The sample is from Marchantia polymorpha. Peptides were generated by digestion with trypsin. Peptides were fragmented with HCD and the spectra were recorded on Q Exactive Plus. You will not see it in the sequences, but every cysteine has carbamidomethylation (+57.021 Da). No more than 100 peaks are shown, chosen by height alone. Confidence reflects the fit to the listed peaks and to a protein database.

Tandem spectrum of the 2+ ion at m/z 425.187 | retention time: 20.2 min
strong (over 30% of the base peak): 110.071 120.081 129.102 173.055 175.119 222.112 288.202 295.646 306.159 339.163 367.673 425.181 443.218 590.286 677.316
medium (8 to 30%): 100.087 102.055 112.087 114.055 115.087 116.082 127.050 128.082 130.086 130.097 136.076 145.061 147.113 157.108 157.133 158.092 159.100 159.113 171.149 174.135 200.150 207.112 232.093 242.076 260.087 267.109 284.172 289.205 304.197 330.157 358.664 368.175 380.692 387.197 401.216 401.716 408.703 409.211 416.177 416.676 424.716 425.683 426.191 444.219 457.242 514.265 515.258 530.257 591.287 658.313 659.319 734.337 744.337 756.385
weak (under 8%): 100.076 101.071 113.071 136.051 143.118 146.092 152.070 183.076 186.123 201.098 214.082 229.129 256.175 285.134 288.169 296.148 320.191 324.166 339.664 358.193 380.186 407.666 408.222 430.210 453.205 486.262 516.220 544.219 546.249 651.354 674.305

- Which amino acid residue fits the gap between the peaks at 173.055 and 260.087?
  The gap comes to 87.032. The residue that fits is serine (S), residue mass 87.032.

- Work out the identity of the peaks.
  175.119 y1+ +R, 306.159 y2+ +M, 443.218 y3+ +H, 590.286 y4+ +F, 295.646 y4++, 677.316 y5+ +S, 339.163 y5++, 734.337 y6+ +G, 367.673 y6++, 173.055 b2+ +DG, 260.087 b3+ +S, 544.219 b5+ +FH, 157.108 y1-H2O+, 158.092 y1-NH3+, 330.157 y5-H2O++, 358.664 y6-H2O++, 242.076 b3-H2O+, 145.061 a2+, 232.093 a3+, 516.220 a5+, 416.177 p-H2O++, 285.134 FH internal, 110.071 H immonium, 112.087 R-NH3 immonium, 120.081 F immonium, 296.148 y4++ isotope, 339.664 y5++ isotope, 368.175 y6++ isotope, 416.676 p-H2O++ isotope, 444.219 y3+ isotope, 591.287 y4+ isotope

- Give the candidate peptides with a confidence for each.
  DGSFHMR
Assignment confidence: 0.99